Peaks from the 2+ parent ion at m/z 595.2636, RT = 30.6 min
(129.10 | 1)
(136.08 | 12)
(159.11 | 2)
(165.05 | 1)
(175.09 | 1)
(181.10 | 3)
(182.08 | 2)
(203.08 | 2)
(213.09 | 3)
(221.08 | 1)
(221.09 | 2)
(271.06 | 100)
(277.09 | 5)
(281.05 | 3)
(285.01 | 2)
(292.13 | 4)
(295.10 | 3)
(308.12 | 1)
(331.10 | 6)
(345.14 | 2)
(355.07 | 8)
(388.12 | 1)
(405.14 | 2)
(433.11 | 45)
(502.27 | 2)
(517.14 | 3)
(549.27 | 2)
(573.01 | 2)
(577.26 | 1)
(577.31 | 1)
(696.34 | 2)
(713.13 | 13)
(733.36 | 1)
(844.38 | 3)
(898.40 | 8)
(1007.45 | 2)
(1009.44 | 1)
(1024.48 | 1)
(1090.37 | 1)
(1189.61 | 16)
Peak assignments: {"295.10": "y2", "898.40": "y7", "292.13": "b2", "549.27": "b4", "696.34": "b5", "1024.48": "b8", "277.09": "y2-H2O", "405.14": "y3-H2O", "1009.44": "y8-NH3", "1007.45": "b8-NH3", "136.08": "immonium Y"}
Suggested sequence: YQKEFAQEM[Oxidation]
Confidence in the match: 99%
Mods: oxidation on M9; Elemental formula: C52H76N12O18S; Calculated mass: 1188.5121 Da; Share of listed intensity explained: 15%; Backbone bonds with an ion: 5 of 8; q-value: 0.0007; Organism: Homo sapiens; Observed mass: 1188.513 Da

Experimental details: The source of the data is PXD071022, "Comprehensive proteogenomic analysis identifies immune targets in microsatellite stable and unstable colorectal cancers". The sample was sourced from Homo sapiens. Sample conditions: material: primary tumor tissue (large intestine); clinical group: colorectal adenocarcinoma; extract: HLA class I peptides (W6/32 immunoprecipitation). The peptides under study were measured in the absence of a protease digestion step. These spectra were measured on Orbitrap Ascend.